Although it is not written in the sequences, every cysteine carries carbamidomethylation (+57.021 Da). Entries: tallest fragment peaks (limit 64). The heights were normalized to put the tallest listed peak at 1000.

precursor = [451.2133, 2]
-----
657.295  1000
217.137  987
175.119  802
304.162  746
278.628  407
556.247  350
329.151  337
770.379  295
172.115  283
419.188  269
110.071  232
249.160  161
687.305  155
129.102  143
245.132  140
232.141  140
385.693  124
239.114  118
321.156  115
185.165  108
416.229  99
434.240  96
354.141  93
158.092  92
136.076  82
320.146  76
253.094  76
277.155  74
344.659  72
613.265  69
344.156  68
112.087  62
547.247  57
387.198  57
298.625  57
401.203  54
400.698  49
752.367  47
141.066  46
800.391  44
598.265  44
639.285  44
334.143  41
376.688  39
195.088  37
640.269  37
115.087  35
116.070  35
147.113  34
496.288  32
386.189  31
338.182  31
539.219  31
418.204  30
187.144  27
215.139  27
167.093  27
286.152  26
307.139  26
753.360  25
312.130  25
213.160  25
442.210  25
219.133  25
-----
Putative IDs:
  MLTHDER (confidence 99%)
Modified residues: none
Chemical formula: C36H60N12O13S
Share of listed intensity explained: 73%
Bond coverage: 6 of 6
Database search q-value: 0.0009
Matched peaks:
-----
657.295  1000 (y5)
217.137  987 (a2)
175.119  802 (y1)
304.162  746 (y2)
278.628  407 (y4++)
556.247  350 (y4)
329.151  337 (y5++)
770.379  295 (y6)
172.115  283 (?)
419.188  269 (y3)
110.071  232 (imm(H))
249.160  161 (?)
687.305  155 (?)
129.102  143 (?)
245.132  140 (b2)
232.141  140 (?)
385.693  124 (y6++)
239.114  118 (internal TH)
321.156  115 (?)
185.165  108 (?)
416.229  99 (?)
434.240  96 (?)
354.141  93 (internal THD)
158.092  92 (y1-NH3)
136.076  82 (?)
320.146  76 (y5-H2O++)
253.094  76 (internal HD)
277.155  74 (?)
344.659  72 (?)
613.265  69 (?)
344.156  68 (?)
112.087  62 (imm(R-NH3))
547.247  57 (?)
387.198  57 (?)
298.625  57 (?)
401.203  54 (?)
400.698  49 (?)
752.367  47 (y6-H2O)
141.066  46 (?)
800.391  44 (?)
598.265  44 (b5)
639.285  44 (y5-H2O)
334.143  41 (?)
376.688  39 (y6-H2O++)
195.088  37 (?)
640.269  37 (y5-NH3)
115.087  35 (?)
116.070  35 (?)
147.113  34 (?)
496.288  32 (?)
386.189  31 (?)
338.182  31 (?)
539.219  31 (y4-NH3)
418.204  30 (?)
187.144  27 (internal LT-CO)
215.139  27 (internal LT)
167.093  27 (?)
286.152  26 (y2-H2O)
307.139  26 (?)
753.360  25 (y6-NH3)
312.130  25 (?)
213.160  25 (?)
442.210  25 (precursor-H2O++)
219.133  25 (?)
-----

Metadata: The protein sample was treated with trypsin for digestion. The peptide ions were fragmented by HCD; the mass spectrometer was Orbitrap Exploris 480.